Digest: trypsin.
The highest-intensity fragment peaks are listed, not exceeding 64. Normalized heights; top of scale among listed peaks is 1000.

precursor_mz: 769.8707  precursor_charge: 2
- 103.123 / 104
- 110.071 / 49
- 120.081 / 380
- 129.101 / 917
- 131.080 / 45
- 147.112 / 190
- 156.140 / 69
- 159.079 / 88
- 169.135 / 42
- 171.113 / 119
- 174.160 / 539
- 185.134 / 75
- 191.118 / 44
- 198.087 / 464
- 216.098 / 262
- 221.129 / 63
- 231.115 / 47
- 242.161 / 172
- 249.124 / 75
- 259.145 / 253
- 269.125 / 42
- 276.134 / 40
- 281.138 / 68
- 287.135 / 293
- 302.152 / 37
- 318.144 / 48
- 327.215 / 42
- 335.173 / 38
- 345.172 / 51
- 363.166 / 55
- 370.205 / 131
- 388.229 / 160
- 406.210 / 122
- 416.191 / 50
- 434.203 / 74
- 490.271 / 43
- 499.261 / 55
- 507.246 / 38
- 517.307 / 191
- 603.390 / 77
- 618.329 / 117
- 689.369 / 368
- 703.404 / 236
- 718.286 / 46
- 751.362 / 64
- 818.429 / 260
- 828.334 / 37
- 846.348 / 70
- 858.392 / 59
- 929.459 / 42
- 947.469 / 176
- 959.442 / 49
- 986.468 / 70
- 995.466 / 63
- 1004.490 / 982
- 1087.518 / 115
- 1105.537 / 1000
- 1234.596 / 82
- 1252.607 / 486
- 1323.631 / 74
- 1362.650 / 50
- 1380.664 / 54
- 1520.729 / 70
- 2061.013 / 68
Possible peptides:
1. ASGAFTGEN[+0.9840]SVEQIK (confidence 99%)
PTMs: deamidation on N9
Molecular formula: C65H103N17O26
Residues whose order the peaks leave open: A1-S2, S10-I14
Interpreted peaks:
m/z 1105.537: y10
m/z 1004.490: y9
m/z 129.101: y1-H2O
m/z 1252.607: y11
m/z 198.087: b3-H2O
m/z 120.081: immonium F
m/z 287.135: b4
m/z 216.098: b3
m/z 818.429: y7
m/z 703.404: y6
m/z 147.112: y1
m/z 947.469: y8
m/z 406.210: a5
m/z 1087.518: y10-H2O
m/z 159.079: b2
m/z 1234.596: y11-H2O
m/z 249.124: int FT
m/z 434.203: b5
m/z 1323.631: y12
m/z 221.129: int FT-CO
m/z 363.166: int SGAF
m/z 1380.664: y13
m/z 416.191: b5-H2O
m/z 1362.650: y13-H2O
m/z 231.115: int FT-H2O
m/z 131.080: a2
m/z 929.459: y8-H2O
m/z 269.125: b4-H2O
m/z 276.134: int GAF